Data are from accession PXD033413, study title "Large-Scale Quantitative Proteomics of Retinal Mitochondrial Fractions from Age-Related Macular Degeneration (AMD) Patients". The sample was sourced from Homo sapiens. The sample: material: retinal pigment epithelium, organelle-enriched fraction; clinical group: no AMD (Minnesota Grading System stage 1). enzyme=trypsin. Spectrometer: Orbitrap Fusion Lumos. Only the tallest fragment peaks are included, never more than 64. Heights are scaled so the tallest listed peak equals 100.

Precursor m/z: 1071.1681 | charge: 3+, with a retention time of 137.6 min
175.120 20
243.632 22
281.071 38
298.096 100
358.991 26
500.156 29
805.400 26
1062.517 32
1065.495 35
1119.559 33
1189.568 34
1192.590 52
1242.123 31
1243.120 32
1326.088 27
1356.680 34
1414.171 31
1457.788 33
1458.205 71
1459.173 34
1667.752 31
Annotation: y1 +R 175.120, y6 805.400, y17(2+) 1062.517, y19(2+) +FL 1192.590, y20(2+) +V 1242.123, y22(2+) +TQ 1356.680, y23(2+) +D 1414.171, b2 +C(cam)H 298.096, b4 +SD 500.156, p-17(3+) 1065.495
Possible peptides:
1) C(cam)HSDTQVFLC(cam)SLFAPVC(cam)LDRPIYPC(cam)R (prob. 0.90)
Monoisotopic mass: 3210.4871 Da; Mass error: -1.5 ppm; Precursor neutral mass: 3210.482 Da; Residues whose order the peaks leave open: C1-H2, T5-Q6, F8-L9, C10-R20, P21-C25